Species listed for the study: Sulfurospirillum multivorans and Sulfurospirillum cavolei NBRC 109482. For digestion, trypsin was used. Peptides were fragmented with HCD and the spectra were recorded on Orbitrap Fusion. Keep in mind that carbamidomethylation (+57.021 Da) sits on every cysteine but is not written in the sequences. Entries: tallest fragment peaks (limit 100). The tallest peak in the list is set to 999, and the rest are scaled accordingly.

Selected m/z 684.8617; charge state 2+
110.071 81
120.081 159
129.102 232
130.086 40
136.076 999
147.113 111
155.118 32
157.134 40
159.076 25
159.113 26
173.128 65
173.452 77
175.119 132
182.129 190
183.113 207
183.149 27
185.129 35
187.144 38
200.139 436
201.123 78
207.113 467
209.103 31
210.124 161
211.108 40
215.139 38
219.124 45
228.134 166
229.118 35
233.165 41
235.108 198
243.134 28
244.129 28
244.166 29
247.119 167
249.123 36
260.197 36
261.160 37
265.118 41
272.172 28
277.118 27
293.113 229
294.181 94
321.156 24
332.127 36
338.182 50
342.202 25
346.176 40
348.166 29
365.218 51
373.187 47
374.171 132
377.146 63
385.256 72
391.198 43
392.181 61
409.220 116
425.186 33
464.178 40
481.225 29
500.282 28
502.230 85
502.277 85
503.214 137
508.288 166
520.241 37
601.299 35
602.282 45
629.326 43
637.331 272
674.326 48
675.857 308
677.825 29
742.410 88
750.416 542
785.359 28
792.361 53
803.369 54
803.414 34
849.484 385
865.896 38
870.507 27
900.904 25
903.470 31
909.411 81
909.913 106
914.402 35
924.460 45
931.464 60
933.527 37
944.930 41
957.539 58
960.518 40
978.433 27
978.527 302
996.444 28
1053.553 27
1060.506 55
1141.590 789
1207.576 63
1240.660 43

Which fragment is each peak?
175.12 is y1; 338.18 is y2; 409.22 is y3; 508.29 is y4; 637.33 is y5; 750.42 is y6; 849.48 is y7; 978.53 is y8; 1141.59 is y9; 1240.66 is y10; 228.13 is b2; 391.20 is b3; 520.24 is b4; 321.16 is y2-NH3; 210.12 is b2-H2O; 211.11 is b2-NH3; 373.19 is b3-H2O; 374.17 is b3-NH3; 502.23 is b4-H2O; 503.21 is b4-NH3; 601.30 is b5-H2O; 602.28 is b5-NH3; 200.14 is a2; 675.86 is precursor-H2O++; 201.12 is int. EV-CO; 207.11 is int. AY-CO; 215.14 is int. LE-CO; 229.12 is int. EV; 235.11 is int. AY; 243.13 is int. LE; 265.12 is int. YE-CO; 293.11 is int. YE; 342.20 is int. EVL; 392.18 is int. VYE; 136.08 is immonium Y

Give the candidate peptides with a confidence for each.
1) QVYEVLEVAYR (near certain)

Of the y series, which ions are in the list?
y1, y2, y3, y4, y5, y6, y7, y8, y9 and y10.

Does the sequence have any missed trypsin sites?
Missed cleavages: none.